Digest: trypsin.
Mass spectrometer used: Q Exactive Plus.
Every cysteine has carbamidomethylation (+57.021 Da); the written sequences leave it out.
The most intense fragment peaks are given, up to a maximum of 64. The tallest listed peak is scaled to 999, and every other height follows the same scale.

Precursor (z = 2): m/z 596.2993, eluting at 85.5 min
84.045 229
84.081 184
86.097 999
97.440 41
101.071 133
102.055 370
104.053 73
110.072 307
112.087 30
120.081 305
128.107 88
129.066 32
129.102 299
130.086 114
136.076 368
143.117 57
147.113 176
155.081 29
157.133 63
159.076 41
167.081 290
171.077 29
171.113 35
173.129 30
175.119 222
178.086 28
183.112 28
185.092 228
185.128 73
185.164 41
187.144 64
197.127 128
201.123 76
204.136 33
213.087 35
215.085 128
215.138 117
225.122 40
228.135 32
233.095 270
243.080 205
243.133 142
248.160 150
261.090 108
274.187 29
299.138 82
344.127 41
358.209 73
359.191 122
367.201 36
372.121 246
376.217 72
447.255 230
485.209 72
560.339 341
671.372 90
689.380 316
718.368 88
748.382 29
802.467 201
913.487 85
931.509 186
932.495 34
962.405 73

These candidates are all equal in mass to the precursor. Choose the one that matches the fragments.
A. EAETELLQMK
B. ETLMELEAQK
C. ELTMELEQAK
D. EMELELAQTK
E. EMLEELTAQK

D, that is, EMELELAQTK. The b and y ion matches total 1 for A, 2 for B, 3 for C, 9 for D and 6 for E.

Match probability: 99%
Assignments: 84.045: imm. E-18, 84.081: imm. K-17, 86.097: imm. L/I, 101.071: imm. Q, 102.055: a1, 104.053: imm. M, 129.102: y1-18, 130.086: y1-17, 147.113: y1, 157.133: int. LA-28, 185.128: int. LA, 215.138: int. EL-28, 225.122: int. EL-18, 233.095: a2, 243.080: b2-18, 243.133: int. EL, 248.160: y2, 261.090: b2, 358.209: y3-18, 359.191: y3-17, 372.121: b3-18, 376.217: y3, 447.255: y4, 485.209: b4-18, 560.339: y5, 671.372: y6-18, 689.380: y6, 802.467: y7, 931.509: y8